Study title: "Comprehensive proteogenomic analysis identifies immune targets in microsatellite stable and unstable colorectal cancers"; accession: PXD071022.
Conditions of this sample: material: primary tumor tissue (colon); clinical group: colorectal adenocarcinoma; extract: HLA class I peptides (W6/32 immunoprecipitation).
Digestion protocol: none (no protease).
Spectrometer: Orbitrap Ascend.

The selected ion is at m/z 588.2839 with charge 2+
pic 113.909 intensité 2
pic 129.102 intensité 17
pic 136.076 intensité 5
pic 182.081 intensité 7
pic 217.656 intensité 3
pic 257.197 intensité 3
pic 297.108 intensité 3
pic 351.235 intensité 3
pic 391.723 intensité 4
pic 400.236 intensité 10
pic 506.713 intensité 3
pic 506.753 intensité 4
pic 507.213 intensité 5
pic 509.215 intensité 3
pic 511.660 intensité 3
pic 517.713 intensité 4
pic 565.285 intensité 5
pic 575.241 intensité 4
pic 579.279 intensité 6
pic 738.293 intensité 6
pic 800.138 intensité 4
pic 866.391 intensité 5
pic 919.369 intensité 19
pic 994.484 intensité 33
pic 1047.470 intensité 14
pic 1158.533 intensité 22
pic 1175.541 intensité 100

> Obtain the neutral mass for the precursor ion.
It comes to 1174.553 Da, via (m/z − 1.00728) × 2.

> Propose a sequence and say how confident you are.
KKYKDESDY
Probability correct: 99%
Alternatives: none in contention

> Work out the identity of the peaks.
994.48 b8; 919.37 y7; 1047.47 y8; 182.08 y1; 738.29 y6-H2O; 579.28 precursor-H2O 2+; 136.08 Y immonium; 257.20 b2; 297.11 y2

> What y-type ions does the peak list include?
y1, y2, y7 and y8.